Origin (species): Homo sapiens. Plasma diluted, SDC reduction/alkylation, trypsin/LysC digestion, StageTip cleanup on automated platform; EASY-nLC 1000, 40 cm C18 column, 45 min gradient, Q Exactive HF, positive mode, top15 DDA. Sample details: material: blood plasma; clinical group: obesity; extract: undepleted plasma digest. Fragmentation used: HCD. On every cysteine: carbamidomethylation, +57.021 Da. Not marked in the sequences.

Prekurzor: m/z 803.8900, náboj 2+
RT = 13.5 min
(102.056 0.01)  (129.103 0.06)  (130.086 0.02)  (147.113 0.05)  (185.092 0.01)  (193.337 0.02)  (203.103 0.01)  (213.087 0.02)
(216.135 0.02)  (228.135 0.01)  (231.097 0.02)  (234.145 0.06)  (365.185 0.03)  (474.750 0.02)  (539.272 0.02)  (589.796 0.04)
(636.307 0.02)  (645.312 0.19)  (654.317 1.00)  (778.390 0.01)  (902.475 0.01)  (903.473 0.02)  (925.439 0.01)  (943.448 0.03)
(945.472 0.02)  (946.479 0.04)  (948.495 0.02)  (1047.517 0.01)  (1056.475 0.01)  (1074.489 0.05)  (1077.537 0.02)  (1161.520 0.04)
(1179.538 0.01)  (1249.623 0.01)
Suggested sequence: [Acetyl]-EKETEGLRQEMSK
Certainty: 0.99
Not ruled out: -
Elemental formula: C65H111N19O26S
Monoisotopic mass: 1605.7668 Da
Mass error: -0.9 ppm
Bonds covered: 8 of 12
Organism: Homo sapiens
Peak identities:
  654.317 y11++
  645.312 y11-H2O++
  234.145 y2+
  129.103 y1-H2O+
  147.113 y1+
  589.796 y10++
  365.185 y3+
  948.495 y8+
  474.750 y8++
  130.086 y1-NH3+
  213.087 int(ET-H2O)
  216.135 y2-H2O+
  1077.537 y9+
  231.097 int(ET)
  539.272 y9++
  203.103 int(ET-CO)
  102.056 imm E
  778.390 y6+